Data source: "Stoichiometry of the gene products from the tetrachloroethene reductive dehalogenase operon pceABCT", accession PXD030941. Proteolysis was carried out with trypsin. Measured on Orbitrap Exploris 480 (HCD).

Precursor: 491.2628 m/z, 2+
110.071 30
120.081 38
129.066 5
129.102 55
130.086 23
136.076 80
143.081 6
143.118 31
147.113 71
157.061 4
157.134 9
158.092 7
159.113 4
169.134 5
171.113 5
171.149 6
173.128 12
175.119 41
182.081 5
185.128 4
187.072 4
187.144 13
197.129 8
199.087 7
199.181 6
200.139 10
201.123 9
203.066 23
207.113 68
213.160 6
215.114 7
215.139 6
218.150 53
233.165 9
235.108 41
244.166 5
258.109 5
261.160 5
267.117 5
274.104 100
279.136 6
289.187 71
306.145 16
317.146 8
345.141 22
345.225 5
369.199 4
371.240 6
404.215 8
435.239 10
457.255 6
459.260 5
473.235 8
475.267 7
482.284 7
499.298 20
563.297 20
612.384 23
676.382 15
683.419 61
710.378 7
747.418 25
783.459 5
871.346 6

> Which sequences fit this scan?
AYALQLM(+15.99)R
Probability correct: 0.99
Alternative assignments: n/a

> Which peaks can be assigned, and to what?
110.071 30 ?
120.081 38 ?
129.066 5 ?
129.102 55 ?
130.086 23 ?
136.076 80 imm. Y
143.081 6 ?
143.118 31 ?
147.113 71 ?
157.061 4 ?
157.134 9 ?
158.092 7 y1-NH3
159.113 4 ?
169.134 5 ?
171.113 5 ?
171.149 6 ?
173.128 12 ?
175.119 41 y1
182.081 5 ?
185.128 4 ?
187.072 4 ?
187.144 13 ?
197.129 8 ?
199.087 7 ?
199.181 6 ?
200.139 10 ?
201.123 9 ?
203.066 23 ?
207.113 68 a2
213.160 6 ?
215.114 7 ?
215.139 6 ?
218.150 53 ?
233.165 9 ?
235.108 41 b2
244.166 5 ?
258.109 5 ?
261.160 5 ?
267.117 5 ?
274.104 100 ?
279.136 6 ?
289.187 71 ?
306.145 16 b3
317.146 8 ?
345.141 22 ?
345.225 5 ?
369.199 4 ?
371.240 6 y3-CH4SO
404.215 8 ?
435.239 10 y3
457.255 6 ?
459.260 5 ?
473.235 8 ?
475.267 7 ?
482.284 7 ?
499.298 20 y4-CH4SO
563.297 20 y4
612.384 23 y5-CH4SO
676.382 15 y5
683.419 61 y6-CH4SO
710.378 7 ?
747.418 25 y6
783.459 5 ?
871.346 6 ?

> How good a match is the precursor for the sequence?
From the calculated m/z, 491.2629, an error of -0.3 ppm follows.

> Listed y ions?
y1, y3, y4, y5 and y6.